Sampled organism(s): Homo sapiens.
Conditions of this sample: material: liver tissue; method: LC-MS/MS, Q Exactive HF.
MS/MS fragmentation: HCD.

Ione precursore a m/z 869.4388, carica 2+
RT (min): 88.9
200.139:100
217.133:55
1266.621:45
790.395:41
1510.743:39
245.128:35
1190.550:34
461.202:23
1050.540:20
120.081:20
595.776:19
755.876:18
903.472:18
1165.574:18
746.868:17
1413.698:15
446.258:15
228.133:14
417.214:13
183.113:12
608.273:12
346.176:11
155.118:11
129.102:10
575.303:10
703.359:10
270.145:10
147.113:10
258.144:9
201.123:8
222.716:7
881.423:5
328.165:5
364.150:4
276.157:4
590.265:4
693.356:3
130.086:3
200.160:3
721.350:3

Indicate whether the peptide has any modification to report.
None.

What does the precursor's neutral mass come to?
In daltons, 1736.863, from (m/z − 1.00728) × 2.

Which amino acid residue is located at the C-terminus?
Lysine, K.

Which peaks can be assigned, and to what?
[(147.113, "y1"), (276.157, "y2"), (446.258, "y4"), (575.303, "y5"), (703.359, "y6"), (790.395, "y7"), (903.472, "y8"), (1050.540, "y9"), (1165.574, "y10"), (1266.621, "y11"), (1413.698, "y12"), (1510.743, "y13"), (755.876, "y13^2+"), (228.133, "b2"), (129.102, "y1-H2O"), (130.086, "y1-NH3"), (258.144, "y2-H2O"), (746.868, "y13-H2O^2+"), (200.139, "a2"), (183.113, "internal-LS-H2O"), (201.123, "internal-LS"), (217.133, "internal-PF-CO"), (245.128, "internal-PF"), (328.165, "internal-PFT-H2O"), (346.176, "internal-PFT"), (364.150, "internal-FTD"), (461.202, "internal-PFTD"), (608.273, "internal-PFTDF"), (120.081, "immonium F")]

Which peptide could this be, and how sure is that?
1. NIPFTDFLSQEGLEK 99%

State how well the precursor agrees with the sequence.
From the calculated m/z, 869.4383, an error of +0.5 ppm follows.

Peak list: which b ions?
b2.

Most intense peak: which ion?
That peak, m/z 200.139, is a2: the first 2 residues (NI), charge 1+, minus CO.